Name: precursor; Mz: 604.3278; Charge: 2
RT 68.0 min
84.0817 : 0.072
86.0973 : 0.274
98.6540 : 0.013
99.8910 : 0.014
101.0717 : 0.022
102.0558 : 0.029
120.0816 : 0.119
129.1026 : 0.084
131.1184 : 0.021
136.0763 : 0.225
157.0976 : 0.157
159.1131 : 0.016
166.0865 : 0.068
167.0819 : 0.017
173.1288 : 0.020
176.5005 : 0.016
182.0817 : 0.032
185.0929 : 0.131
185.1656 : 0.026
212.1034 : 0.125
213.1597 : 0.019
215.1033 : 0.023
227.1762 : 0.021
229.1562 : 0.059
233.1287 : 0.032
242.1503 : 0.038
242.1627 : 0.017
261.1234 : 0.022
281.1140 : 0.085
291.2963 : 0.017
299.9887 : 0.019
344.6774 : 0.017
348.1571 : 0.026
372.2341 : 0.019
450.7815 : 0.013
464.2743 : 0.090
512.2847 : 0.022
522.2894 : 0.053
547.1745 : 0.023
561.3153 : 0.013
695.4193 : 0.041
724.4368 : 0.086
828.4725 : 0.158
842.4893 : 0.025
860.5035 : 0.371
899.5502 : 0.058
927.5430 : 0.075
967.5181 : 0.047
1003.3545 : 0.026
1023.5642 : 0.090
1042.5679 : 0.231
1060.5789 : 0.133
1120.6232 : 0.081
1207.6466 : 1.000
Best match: SPYPRVKVDF (high)
Modifications: none | Precursor mass error: +1.1 ppm | Cleavages seen: 6 of 9 | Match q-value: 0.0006 | Protein: Glutamine-dependent NAD(+) synthetase (NADSYN1, Q6IA69) | Location: 296-305 | Protein's organism: Homo sapiens | Observed mass: 1206.641 Da | Order not fixed by the main ion series: P4-K7
Fragment annotation: 84.0817 imm K-NH3; 120.0816 imm F; 136.0763 imm Y; 157.0976 a2+; 166.0865 y1+; 167.0819 b2-H2O+; 185.0929 b2+; 215.1033 internal VD; 233.1287 internal PY-CO; 261.1234 internal PY; 281.1140 y2+; 348.1571 b3+; 464.2743 b8++; 512.2847 y8++; 695.4193 internal PRVKVD; 828.4725 b7+; 842.4893 y7-H2O+; 860.5035 y7+; 899.5502 a8+; 927.5430 b8+; 1023.5642 y8+; 1042.5679 b9+; 1120.6232 y9+; 1207.6466 p+

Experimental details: Source species: Homo sapiens. Sample conditions: material: ovarian tumor tissue; clinical group: high-grade serous ovarian carcinoma; extract: MHC class I immunoprecipitated peptides (W6/32). Protease digestion: not performed. The mass spectrometer was Q Exactive HF.